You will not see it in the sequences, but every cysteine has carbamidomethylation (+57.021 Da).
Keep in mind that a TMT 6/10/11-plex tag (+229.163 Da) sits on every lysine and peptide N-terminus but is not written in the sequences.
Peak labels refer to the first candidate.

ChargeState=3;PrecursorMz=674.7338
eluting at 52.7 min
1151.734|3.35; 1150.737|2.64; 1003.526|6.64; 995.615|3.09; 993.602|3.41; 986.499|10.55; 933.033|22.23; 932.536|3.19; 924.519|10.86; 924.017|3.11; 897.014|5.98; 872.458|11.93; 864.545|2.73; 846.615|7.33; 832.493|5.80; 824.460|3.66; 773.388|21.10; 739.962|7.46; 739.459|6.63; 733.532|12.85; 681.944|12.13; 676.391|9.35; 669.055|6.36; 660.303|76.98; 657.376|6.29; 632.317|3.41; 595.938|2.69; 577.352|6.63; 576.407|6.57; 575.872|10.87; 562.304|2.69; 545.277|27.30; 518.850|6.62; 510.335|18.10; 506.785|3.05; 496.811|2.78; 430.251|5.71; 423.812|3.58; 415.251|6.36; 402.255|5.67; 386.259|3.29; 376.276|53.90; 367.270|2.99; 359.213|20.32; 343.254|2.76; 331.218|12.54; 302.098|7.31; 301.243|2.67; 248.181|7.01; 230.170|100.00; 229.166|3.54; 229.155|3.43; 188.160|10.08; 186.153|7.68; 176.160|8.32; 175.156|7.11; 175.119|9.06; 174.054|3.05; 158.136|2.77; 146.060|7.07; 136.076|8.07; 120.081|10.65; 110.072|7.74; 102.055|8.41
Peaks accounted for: y1 376.276 | y2 733.532 | y2²⁺ 367.270 | y3 846.615 | y3²⁺ 423.812 | y4²⁺ 518.850 | y5 1150.737 | y5²⁺ 575.872 | y7²⁺ 681.944 | y8²⁺ 739.459 | y10²⁺ 832.493 | b1 359.213 | b2 430.251 | b3 545.277 | b4 660.303 | b5 773.388 | b6 872.458 | b7 986.499 | y4-NH3²⁺ 510.335 | a1 331.218 | a2 402.255 | precursor-NH3³⁺ 669.055 | ADD internal 302.098 | imm. E 102.055 | whole tag 230.170 | y8²⁺ 13C 739.962 | y5 13C 1151.734
Putative peptide: EADDIVNW(kyn)LKK (confidence 0.90)
Modifications: oxidation to kynurenine on W8; Molecular formula: C83[13C]12H155N18[15N]3O26; Theoretical neutral mass: 2021.1766 Da; Precursor error: +1.5 ppm; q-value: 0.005; Species: Mus musculus; Precursor neutral mass: 2021.180 Da

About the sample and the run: The sample was taken from Mus musculus. The sample: strain: C57BL/6 background; material: tibialis anterior muscle; health: mixed: healthy and Duchenne muscular dystrophy models; multiplexed genotypes: wild type, mdx, mdx52 (3 mice each); fraction: IEF fraction 53. The proteins were cleaved with trypsin. The measurements used Q Exactive as the mass spectrometer and HCD for fragmentation.